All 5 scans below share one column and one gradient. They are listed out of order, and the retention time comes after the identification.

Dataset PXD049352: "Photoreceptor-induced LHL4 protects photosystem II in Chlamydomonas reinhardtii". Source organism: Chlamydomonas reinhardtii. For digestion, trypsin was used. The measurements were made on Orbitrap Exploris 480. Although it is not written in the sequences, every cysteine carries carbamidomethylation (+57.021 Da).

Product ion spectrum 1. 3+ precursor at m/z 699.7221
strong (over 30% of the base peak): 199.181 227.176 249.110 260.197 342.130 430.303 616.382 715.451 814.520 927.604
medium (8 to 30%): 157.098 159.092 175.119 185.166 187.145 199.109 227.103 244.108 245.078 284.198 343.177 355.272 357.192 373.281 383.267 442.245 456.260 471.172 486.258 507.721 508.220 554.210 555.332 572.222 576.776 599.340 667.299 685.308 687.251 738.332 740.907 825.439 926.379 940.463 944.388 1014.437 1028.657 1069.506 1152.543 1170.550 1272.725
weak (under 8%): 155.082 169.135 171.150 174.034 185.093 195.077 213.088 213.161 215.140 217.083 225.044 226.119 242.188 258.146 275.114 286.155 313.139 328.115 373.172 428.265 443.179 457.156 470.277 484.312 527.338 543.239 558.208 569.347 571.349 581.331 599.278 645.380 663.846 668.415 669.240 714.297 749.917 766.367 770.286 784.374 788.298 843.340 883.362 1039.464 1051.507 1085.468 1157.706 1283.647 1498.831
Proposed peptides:
1. IIGVTDPEDETLVVWGILK: very strong
What each peak is: 715.451 [y6+] | 814.520 [y7+] | 616.382 [y5+] | 199.181 [a2+] | 430.303 [y4+] | 227.176 [b2+] | 260.197 [y2+] | 927.604 [y8+] | 342.130 [DPE internal] | 599.340 [b6+] | 284.198 [b3+] | 159.092 [W immonium] | 1152.543 [b11-H2O+] | 442.245 [VVWG internal] | 1028.657 [y9+] | 471.172 [PEDE internal] | 357.192 [WGI internal] | 244.108 [WG internal] | 1170.550 [b11+] | 343.177 [VWG internal] | 355.272 [y3-H2O+] | 227.103 [PE internal] | 456.260 [VWGI internal] | 740.907 [y13-H2O++] | 940.463 [b9+] | 383.267 [b4+] | 1069.506 [b10+] | 187.145 [y3++] | 825.439 [b8+] | 185.166 [LV-CO internal] | 373.281 [y3+] | 157.098 [GV internal] | 199.109 [PE-CO internal] | 245.078 [ED internal] | 1272.725 [y11+] | 572.222 [PEDET internal] | 685.308 [PEDETL internal] | 1283.647 [b12+] | 215.140 [TL internal] | 749.917 [y13++] | 286.155 [VW internal] | 457.156 [DPED internal] | 470.277 [WGIL internal] | 373.172 [GVTD internal] | 484.312 [b5+] | 185.093 [DP-CO internal] | 258.146 [GVT internal] | 1498.831 [y13+] | 443.179 [TDPE internal] | 213.161 [LV internal] | 242.188 [y2-H2O+] | 217.083 [TD internal] | 213.088 [DP internal] | 1051.507 [b10-H2O+] | 581.331 [b6-H2O+] | 571.349 [a6+] | 1157.706 [y10+]
RT: 108.3 min

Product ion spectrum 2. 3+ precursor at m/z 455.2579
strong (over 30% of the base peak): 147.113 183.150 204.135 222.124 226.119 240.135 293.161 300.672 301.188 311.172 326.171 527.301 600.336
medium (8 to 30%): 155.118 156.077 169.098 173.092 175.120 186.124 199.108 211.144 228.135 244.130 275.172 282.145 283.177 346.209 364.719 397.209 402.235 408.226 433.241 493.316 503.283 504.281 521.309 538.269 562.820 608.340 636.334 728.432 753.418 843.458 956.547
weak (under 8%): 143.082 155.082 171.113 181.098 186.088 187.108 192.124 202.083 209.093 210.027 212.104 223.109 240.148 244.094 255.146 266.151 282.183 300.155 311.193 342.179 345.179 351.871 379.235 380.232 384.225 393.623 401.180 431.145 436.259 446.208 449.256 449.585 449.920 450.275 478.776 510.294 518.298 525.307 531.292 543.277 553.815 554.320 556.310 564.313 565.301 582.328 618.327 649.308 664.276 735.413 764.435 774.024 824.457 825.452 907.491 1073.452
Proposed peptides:
1. [Gln->pyro-Glu]-QKAPLDKPTTPGK: very strong
What each peak is: 301.188 [y3+] | 600.336 [y6+] | 527.301 [y10++] | 311.172 [b3+] | 240.135 [b2+] | 204.135 [y2+] | 147.113 [y1+] | 300.672 [y6++] | 326.171 [PLD internal] | 293.161 [b3-H2O+] | 183.150 [PL-CO internal] | 222.124 [b2-H2O+] | 843.458 [y8+] | 636.334 [b6+] | 521.309 [b5+] | 402.235 [y4+] | 562.820 [y11++] | 283.177 [a3+] | 504.281 [b5-NH3+] | 244.130 [DK internal] | 186.124 [y2-H2O+] | 503.283 [y5+] | 956.547 [y9+] | 493.316 [a5+] | 408.226 [b4+] | 211.144 [PL internal] | 169.098 [AP internal] | 397.209 [APLD internal] | 199.108 [PT internal] | 728.432 [y7+] | 282.145 [PTT-H2O internal] | 364.719 [y7++] | 608.340 [a6+] | 384.225 [y4-H2O+] | 582.328 [y6-H2O+] | 181.098 [PT-H2O internal] | 171.113 [PT-CO internal] | 518.298 [y10-H2O++] | 478.776 [y9++] | 618.327 [b6-H2O+] | 223.109 [b2-NH3+] | 282.183 [APL internal] | 825.452 [y8-H2O+] | 155.082 [PG internal] | 764.435 [b7+] | 351.871 [y10+++] | 554.320 [y11-H2O++ iso1] | 187.108 [y2-NH3+] | 380.232 [a4+] | 300.155 [PTT internal] | 449.920 [parent-NH3+++ iso1] | 449.585 [parent-NH3+++] | 553.815 [y11-H2O++] | 449.256 [parent-H2O+++]
RT: 27.3 min

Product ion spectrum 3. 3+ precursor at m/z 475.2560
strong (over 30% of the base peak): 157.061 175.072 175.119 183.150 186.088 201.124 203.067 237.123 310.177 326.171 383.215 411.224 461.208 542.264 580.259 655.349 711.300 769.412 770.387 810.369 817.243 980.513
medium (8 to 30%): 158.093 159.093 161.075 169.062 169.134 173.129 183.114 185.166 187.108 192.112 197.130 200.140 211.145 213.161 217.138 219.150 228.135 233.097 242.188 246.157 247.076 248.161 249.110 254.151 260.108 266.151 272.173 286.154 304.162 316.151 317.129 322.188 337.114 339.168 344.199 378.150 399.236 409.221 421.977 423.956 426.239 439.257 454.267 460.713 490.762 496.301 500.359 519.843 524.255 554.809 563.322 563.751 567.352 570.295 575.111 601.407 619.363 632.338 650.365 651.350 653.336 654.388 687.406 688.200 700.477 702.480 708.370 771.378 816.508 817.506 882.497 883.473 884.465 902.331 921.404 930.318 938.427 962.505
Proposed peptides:
1. SDLKPLDIMTYK: very strong
What each peak is: 980.513 [y8+] | 542.264 [y4+] | 411.224 [y3+] | 326.171 [PLD internal] | 769.412 [b7+] | 310.177 [y2+] | 203.067 [b2+] | 175.072 [a2+] | 655.349 [y5+] | 461.208 [DIMT internal] | 770.387 [y6+] | 490.762 [y8++] | 454.267 [DLKP internal] | 439.257 [PLDI internal] | 882.497 [b8+] | 570.295 [PLDIM internal] | 883.473 [y7+] | 524.255 [y4-H2O+] | 962.505 [y8-H2O+] | 554.809 [y9++] | 654.388 [b6+] | 316.151 [b3+] | 426.239 [b4-H2O+]
RT: 73.8 min

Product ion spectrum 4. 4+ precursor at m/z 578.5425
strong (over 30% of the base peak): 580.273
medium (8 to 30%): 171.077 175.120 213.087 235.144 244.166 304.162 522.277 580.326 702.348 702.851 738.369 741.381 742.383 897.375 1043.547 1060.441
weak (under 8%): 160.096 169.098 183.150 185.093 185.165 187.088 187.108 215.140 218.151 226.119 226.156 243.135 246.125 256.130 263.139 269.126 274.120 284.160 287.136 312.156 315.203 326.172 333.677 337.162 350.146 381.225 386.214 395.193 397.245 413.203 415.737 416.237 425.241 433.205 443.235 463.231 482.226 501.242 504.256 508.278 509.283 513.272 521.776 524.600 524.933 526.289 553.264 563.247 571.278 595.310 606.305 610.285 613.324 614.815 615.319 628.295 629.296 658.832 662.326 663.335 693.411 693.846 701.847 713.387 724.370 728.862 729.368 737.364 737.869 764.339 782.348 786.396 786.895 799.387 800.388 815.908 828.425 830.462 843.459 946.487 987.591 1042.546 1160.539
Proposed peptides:
1. IPDVTSAGPASSWPDHIAQHPK: very strong
What each peak is: 244.166 [y2+] | 580.326 [y5+] | 741.381 [b8+] | 521.776 [y9++] | 1042.546 [y9+] | 595.310 [b6-H2O+] | 226.156 [y2-H2O+] | 381.225 [y3+] | 693.411 [y6+] | 830.462 [y7+] | 613.324 [b6+] | 701.847 [y12++] | 729.368 [y13-NH3++ iso1] | 415.737 [y7++] | 737.364 [y13++] | 606.305 [y10-NH3++] | 397.245 [a4+] | 509.283 [y4+] | 728.862 [y13-NH3++] | 326.172 [b3+] | 713.387 [a8+] | 183.150 [a2+] | 425.241 [b4+] | 526.289 [b5+] | 614.815 [y10++] | 508.278 [b5-H2O+]
RT: 63.1 min

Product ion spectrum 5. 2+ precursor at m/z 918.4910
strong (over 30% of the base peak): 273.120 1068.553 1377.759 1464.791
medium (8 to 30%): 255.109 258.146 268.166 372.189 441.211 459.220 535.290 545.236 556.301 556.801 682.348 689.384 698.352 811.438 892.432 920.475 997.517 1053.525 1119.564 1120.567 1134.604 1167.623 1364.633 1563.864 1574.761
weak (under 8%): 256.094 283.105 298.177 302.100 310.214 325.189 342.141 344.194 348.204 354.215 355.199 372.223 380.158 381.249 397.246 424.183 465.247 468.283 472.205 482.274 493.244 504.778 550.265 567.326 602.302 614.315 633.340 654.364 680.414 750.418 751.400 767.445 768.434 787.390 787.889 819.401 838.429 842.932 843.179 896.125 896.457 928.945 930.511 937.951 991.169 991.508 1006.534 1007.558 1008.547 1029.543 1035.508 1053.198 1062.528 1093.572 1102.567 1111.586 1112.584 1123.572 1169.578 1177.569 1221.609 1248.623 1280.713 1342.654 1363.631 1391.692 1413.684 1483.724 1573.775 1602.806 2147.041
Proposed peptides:
1. NSAVSPLVAWIYYQPK: very strong
What each peak is: 1377.759 [y11+] | 1464.791 [y12+] | 273.120 [b3+] | 1068.553 [y8+] | 997.517 [y7+] | 698.352 [y5+] | 372.189 [b4+] | 1563.864 [y13+] | 255.109 [b3-H2O+] | 1167.623 [y9+] | 811.438 [y6+] | 459.220 [b5+] | 689.384 [y11++] | 441.211 [b5-H2O+] | 535.290 [y4+] | 258.146 [SAV internal] | 381.249 [PLVA internal] | 1280.713 [y10+] | 256.094 [b3-NH3+] | 298.177 [SPL internal] | 397.246 [VSPL internal] | 344.194 [a4+] | 310.214 [PLV internal] | 354.215 [y3-H2O+] | 680.414 [PLVAWI internal] | 751.400 [b8-NH3+] | 355.199 [y3-NH3+] | 768.434 [b8+] | 372.223 [y3+] | 750.418 [b8-H2O+]
RT: 101.1 min